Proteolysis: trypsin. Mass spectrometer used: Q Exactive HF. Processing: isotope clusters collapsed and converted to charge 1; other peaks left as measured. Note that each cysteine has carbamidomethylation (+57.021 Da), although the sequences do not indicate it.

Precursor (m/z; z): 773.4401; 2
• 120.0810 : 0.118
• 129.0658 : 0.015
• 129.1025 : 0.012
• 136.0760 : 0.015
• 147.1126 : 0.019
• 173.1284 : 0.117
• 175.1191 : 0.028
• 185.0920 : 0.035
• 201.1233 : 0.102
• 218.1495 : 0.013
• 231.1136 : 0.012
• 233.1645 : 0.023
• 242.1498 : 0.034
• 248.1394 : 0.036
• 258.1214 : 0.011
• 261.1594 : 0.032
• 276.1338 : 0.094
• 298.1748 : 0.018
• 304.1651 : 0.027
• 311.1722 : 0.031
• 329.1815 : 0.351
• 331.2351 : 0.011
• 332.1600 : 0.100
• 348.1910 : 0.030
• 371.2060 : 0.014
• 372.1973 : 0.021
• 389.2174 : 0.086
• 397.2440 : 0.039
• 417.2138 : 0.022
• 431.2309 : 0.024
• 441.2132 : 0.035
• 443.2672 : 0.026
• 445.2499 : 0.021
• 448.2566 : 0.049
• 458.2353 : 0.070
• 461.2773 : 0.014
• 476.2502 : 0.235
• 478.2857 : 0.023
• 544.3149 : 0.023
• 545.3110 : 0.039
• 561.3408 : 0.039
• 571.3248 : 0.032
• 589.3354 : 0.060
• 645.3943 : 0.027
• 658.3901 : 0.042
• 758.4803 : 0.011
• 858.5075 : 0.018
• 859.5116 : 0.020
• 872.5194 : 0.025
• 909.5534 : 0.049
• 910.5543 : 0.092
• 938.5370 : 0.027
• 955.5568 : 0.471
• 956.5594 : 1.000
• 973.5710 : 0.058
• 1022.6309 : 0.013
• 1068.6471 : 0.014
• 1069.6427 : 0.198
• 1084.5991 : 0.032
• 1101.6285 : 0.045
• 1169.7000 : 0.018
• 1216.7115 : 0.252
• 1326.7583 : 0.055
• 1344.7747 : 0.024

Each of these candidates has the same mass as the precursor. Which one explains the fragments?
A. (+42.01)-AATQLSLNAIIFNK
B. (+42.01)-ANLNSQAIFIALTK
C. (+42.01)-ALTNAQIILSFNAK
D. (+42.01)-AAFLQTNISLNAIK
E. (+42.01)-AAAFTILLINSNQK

Answer: D
b and y ion matches: 3 for A, 1 for B, 2 for C, 10 for D and 4 for E.

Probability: 0.90
Fragment matches:
147.1126 → y1
331.2351 → y3
645.3943 → y6
758.4803 → y7
872.5194 → y8
973.5710 → y9
1101.6285 → y10
185.0920 → b2
332.1600 → b3
445.2499 → b4
129.1025 → y1-H2O
955.5568 → y9-H2O
478.2857 → y9-H2O(2+)
1084.5991 → y10-NH3
1344.7747 → y12-NH3
304.1651 → a3
173.1284 → internal-IS-CO
201.1233 → internal-IS
233.1645 → internal-FL-CO
242.1498 → internal-LQ
261.1594 → internal-FL
311.1722 → internal-TNI-H2O
329.1815 → internal-TNI
389.2174 → internal-FLQ
120.0810 → imm. F